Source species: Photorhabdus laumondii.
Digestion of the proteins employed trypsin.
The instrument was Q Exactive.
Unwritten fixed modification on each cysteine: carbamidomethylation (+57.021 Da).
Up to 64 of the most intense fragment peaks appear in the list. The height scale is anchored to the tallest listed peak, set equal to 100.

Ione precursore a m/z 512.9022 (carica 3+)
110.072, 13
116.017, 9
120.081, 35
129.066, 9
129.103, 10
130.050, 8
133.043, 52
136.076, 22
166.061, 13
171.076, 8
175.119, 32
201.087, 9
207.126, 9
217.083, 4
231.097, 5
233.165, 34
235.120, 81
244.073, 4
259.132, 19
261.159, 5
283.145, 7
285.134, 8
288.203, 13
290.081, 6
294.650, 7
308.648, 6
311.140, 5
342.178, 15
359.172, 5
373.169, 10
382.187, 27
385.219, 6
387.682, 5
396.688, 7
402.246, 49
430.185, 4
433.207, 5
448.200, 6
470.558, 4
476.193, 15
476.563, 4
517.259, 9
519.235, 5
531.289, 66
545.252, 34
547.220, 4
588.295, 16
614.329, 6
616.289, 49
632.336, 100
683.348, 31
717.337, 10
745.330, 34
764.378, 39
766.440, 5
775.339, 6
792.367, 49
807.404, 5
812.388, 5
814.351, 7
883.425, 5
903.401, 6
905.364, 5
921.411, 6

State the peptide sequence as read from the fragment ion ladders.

A neutral mass of 1535.685 Da follows from the precursor at m/z 512.9022 with charge 3+.

y ions in order from the C-terminus, measured from water plus a proton (19.018):
y1 175.119: +156.101 = R
y2 288.203: +113.084 = L/I
y3 402.246: +114.043 = N
y4 531.289: +129.043 = E
y5 632.336: +101.047 = T
y6 792.367: +160.031 = C(+57.02)
y7 921.411: +129.044 = E
What remains between the final y ion and the whole peptide (MH+)? 615.28 = a gap (residues unknown)

The b series goes from the N-terminus, and its starting value is a proton (1.007):
b2 235.120: +234.113 = a gap consistent with A + Y, or F + S, or H + P
b3 382.187: +147.067 = F
b4 545.252: +163.065 = Y
b5 616.289: +71.037 = A
b6 745.330: +129.041 = E
b7 905.364: +160.034 = C(+57.02)

So far the sequence reads {234.113}FYAECTENLR, with masses in place of the unread parts. L stands for leucine or isoleucine, which have the same mass.

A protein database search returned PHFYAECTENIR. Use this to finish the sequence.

Gap 234.113 -> PH (234.112)
Calculated mass 1535.683 Da; observed 1535.685 Da.

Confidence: near certain
Peaks accounted for: 110.07 = imm(H); 120.08 = imm(F); 133.04 = imm(C(cam)); 136.08 = imm(Y); 175.12 = y1; 201.09 = AE internal; 207.13 = a2; 231.10 = TE internal; 235.12 = b2; 283.15 = FY-CO internal; 285.13 = HF internal; 288.20 = y2; 290.08 = EC internal; 308.65 = b5++; 311.14 = FY internal; 373.17 = b6++; 382.19 = b3; 385.22 = y3-NH3; 387.68 = y6-H2O++; 396.69 = y6++; 402.25 = y3; 448.20 = HFY internal; 517.26 = a4; 519.24 = HFYA internal; 531.29 = y4; 545.25 = b4; 588.30 = a5; 614.33 = y5-H2O; 616.29 = b5; 632.34 = y5; 717.34 = a6; 745.33 = b6; 775.34 = y6-NH3; 792.37 = y6; 903.40 = y7-H2O; 905.36 = b7; 921.41 = y7